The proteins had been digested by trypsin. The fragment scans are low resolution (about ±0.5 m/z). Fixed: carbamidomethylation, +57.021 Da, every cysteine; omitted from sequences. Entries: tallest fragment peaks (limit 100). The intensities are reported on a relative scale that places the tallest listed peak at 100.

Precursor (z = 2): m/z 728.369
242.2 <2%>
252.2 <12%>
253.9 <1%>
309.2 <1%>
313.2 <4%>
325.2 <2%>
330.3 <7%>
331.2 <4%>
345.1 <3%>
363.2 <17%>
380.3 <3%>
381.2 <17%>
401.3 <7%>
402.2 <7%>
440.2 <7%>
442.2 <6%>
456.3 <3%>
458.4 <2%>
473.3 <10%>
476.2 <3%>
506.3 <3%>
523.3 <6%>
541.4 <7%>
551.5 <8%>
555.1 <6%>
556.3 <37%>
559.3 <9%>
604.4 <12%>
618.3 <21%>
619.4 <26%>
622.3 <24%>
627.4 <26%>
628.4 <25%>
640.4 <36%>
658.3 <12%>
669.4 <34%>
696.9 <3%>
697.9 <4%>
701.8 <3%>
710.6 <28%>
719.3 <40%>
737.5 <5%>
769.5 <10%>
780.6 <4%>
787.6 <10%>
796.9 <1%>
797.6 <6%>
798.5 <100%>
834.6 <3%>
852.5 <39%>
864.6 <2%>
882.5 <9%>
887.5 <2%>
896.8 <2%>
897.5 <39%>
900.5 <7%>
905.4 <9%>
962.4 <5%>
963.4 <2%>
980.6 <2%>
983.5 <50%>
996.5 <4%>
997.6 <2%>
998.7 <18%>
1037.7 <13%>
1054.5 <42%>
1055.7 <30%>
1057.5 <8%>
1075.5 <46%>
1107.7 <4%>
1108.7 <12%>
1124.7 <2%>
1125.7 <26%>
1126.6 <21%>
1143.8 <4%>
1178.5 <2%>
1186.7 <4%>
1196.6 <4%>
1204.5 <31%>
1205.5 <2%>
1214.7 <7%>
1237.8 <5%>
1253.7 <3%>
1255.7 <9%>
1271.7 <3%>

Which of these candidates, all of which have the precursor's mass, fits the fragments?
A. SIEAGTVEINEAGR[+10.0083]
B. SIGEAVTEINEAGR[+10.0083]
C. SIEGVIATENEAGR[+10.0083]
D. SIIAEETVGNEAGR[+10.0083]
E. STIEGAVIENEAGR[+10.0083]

SIEAGTVEINEAGR[+10.0083] (A). Tally of matched b and y ions: 22 for A, 16 for B, 12 for C, 10 for D and 12 for E.

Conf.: 99%
Peak labels:
798.5: y7
719.3: prec-H2O²⁺
897.5: y8
556.3: y5
640.4: b7-H2O
669.4: y6
619.4: y12-H2O²⁺
1125.7: b11-H2O
998.7: y9
1037.7: y10-H2O
1108.7: y11-H2O
658.3: b7
769.5: b8-H2O
787.6: b8
559.3: b6
1255.7: y12
882.5: b9-H2O
541.4: b6-H2O
1214.7: b12
401.3: b4
330.3: b3
440.2: b5-H2O
900.5: b9
442.2: y4
313.2: y3
1186.7: a12
1196.6: b12-H2O
996.5: b10-H2O
1253.7: b13-H2O
1271.7: b13
458.4: b5
242.2: y2
980.6: y9-H2O